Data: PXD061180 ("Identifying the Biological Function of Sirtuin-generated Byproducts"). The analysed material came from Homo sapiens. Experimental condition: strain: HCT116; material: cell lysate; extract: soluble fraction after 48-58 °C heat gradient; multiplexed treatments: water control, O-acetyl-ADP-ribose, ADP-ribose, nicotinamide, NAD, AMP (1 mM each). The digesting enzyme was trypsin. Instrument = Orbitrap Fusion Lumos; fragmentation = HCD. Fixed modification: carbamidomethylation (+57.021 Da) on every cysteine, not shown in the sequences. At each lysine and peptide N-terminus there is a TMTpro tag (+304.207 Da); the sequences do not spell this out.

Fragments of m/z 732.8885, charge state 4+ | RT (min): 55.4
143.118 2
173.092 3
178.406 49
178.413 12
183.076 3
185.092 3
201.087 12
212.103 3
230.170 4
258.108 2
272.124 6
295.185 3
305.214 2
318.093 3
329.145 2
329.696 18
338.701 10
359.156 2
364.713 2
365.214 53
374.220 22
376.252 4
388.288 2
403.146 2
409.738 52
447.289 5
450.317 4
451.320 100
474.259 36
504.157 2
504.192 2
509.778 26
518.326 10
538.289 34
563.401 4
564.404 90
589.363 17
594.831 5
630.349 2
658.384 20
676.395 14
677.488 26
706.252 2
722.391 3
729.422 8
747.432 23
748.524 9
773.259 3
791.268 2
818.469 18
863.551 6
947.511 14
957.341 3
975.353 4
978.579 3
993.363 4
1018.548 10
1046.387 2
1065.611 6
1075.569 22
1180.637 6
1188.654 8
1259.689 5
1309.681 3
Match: AAAASAAEAGIATTGTEDSDDALLK
Estimated confidence: very strong, 99%
Mods: only the fixed ones
Formula: C111[13C]14H208N28[15N]4O47
Monoisotopic mass: 2927.5221 Da
Share of listed intensity explained: 55%
Observed mass: 2927.525 Da
Ions assigned: y1 = 451.320 | y2 = 564.404 | y3 = 677.488 | b6 = 747.432 | b10 = 1075.569 | b5-H2O = 658.384 | b7 = 818.469 | b4 = 589.363 | b8 = 947.511 | b5 = 676.395 | AE internal = 201.087 | b3 = 518.326 | b9 = 1018.548 | y4 = 748.524 | b6-H2O = 729.422 | b11 = 1188.654 | y5 = 863.551 | y8 = 1180.637 | AAE internal = 272.124 | y7 = 1065.611 | b12 = 1259.689 | b2 = 447.289 | b1 = 376.252 | y6 = 978.579 | AE-H2O internal = 183.076 | AT internal = 173.092 | DSD internal = 318.093 | y9 = 1309.681 | GTED internal = 403.146 | tag ion = 305.214 | EAG internal = 258.108 | AEAG internal = 329.145 | SAAE internal = 359.156